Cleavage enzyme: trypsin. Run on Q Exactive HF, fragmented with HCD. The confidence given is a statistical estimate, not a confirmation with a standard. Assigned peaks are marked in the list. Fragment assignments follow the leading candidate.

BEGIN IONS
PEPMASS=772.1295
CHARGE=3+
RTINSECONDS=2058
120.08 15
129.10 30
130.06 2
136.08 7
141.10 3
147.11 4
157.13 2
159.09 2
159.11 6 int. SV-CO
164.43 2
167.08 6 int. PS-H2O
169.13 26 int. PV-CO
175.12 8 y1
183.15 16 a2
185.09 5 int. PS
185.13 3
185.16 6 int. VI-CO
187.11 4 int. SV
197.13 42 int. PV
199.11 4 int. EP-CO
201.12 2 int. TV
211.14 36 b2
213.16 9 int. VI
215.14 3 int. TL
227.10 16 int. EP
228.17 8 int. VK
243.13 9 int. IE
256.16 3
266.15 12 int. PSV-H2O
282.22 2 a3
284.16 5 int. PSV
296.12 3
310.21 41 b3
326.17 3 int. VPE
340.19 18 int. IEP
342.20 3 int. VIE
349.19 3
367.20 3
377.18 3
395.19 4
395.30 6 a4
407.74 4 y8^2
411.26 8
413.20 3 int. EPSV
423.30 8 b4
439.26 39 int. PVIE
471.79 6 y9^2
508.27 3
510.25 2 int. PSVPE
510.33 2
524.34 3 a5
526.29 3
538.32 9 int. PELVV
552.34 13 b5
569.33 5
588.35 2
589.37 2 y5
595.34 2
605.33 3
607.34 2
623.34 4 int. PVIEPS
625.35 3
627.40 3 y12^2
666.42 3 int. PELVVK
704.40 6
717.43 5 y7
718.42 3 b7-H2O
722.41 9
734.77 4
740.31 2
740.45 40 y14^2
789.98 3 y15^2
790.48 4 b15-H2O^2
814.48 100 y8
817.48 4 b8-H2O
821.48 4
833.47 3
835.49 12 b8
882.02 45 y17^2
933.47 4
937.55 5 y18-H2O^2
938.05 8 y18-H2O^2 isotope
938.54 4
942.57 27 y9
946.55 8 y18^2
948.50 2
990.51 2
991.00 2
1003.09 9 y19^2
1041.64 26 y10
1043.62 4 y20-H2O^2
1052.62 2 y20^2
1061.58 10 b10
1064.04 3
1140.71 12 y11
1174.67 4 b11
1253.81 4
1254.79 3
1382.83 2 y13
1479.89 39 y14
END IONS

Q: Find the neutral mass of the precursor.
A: Mass (neutral) 2313.367 Da, computed as (m/z − 1.00728) × 3.

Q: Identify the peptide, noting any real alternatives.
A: IPVIEPSVPELVVKPGATVTLR (99%)

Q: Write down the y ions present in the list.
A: y1, y5, y7, y8, y9, y10, y11, y12, y13, y14, y15, y17, y18, y19 and y20.